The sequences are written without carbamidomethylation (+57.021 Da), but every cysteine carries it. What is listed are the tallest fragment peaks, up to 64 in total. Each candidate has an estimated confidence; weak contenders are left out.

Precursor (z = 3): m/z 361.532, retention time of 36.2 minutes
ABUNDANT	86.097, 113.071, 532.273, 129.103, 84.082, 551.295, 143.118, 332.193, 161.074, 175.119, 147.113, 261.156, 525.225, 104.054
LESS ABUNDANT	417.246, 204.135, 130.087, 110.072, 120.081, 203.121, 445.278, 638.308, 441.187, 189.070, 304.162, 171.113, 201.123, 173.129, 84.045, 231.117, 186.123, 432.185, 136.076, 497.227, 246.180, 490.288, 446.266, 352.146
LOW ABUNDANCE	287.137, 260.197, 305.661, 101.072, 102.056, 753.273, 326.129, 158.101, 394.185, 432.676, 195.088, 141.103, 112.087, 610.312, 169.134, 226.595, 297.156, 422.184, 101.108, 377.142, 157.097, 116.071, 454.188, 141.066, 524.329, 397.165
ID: MGHAGAIIAGGK
Confidence in the match: secure, 99%
Chemical formula: C46H79N15O13S; Calculated monoisotopic mass: 1081.5702 Da; Backbone bonds with an ion: 10 of 11; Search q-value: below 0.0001; From protein: Succinate--CoA ligase [ADP/GDP-forming] subunit alpha, mitochondrial (Suclg1, Q9WUM5); Measured neutral mass: 1081.574 Da; Residues whose order the peaks leave open: M1-G2
Peaks accounted for: imm(K-NH3) (84.082), imm(L/I) (86.097), imm(K) (101.108), imm(M) (104.054), imm(H) (110.072), y1-H2O (129.103), y1-NH3 (130.087), y1 (147.113), a2 (161.074), y2-H2O (186.123), b2 (189.070), y2 (204.135), y3 (261.156), b3 (326.129), y4 (332.193), b4 (397.165), y5 (445.278), b5 (454.188), a6 (497.227), b6 (525.225), a7 (610.312), b7 (638.308)

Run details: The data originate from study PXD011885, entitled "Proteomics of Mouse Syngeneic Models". The biological material was derived from Mus musculus. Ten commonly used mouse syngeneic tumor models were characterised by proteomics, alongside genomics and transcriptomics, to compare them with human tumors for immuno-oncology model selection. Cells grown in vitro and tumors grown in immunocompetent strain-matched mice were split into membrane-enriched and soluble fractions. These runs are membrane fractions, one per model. Sample details: strain: RENCA; tumor type: renal cancer; extract: membrane-enriched fraction. enzyme=trypsin. Fragment spectra were generated by HCD and measured on Q Exactive.